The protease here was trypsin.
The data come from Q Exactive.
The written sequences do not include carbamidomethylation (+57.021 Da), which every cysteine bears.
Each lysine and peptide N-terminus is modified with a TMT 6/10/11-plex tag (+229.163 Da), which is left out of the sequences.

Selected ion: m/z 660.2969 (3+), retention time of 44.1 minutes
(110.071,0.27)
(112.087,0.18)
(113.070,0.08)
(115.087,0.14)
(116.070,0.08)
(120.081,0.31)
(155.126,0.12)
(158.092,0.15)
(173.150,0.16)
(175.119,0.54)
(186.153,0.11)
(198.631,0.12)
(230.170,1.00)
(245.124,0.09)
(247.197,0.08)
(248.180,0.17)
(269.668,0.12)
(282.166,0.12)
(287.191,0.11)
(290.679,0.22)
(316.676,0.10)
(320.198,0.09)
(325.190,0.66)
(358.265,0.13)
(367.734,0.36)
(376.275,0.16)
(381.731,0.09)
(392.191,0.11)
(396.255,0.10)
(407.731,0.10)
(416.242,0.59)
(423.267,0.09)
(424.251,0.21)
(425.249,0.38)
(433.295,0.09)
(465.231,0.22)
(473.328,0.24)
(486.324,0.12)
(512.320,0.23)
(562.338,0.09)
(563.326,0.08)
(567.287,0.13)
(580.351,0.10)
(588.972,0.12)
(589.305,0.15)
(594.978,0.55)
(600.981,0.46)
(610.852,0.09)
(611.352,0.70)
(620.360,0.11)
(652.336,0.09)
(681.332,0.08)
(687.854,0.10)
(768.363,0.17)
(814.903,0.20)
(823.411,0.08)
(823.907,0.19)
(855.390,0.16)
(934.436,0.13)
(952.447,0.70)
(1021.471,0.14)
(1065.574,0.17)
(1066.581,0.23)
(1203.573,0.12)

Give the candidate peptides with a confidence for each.
GHRS(ph)LS(ph)PSSNSAFSR (prob. 99%)

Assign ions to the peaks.
110.071 -> Imm-H; 112.087 -> Imm-R-NH3; 120.081 -> Imm-F; 158.092 -> y1-NH3; 175.119 -> y1; 230.170 -> tag ion; 245.124 -> y2-NH3; 282.166 -> b3-NH3^2+; 287.191 -> b1; 290.679 -> b3^2+; 325.190 -> b4-H3PO4^2+; 381.731 -> b5-H3PO4^2+; 392.191 -> y3-NH3; 396.255 -> a2; 424.251 -> b2; 465.231 -> b6-H3PO4^2+; 562.338 -> b3-H2O; 563.326 -> b3-NH3; 567.287 -> y5; 580.351 -> b3; 681.332 -> y6; 768.363 -> y7; 855.390 -> y8; 934.436 -> y9-H2O; 952.447 -> y9; 1021.471 -> y10-H3PO4

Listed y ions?
y1, y5, y6, y7, y8 and y9.

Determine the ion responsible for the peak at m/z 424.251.
The peak at m/z 424.251 comes from b2, that is, the first 2 residues (GH), charge 1+.

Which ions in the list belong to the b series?
b1, b2 and b3.

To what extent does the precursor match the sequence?
The computed m/z is 660.2960; the error is therefore +1.3 ppm.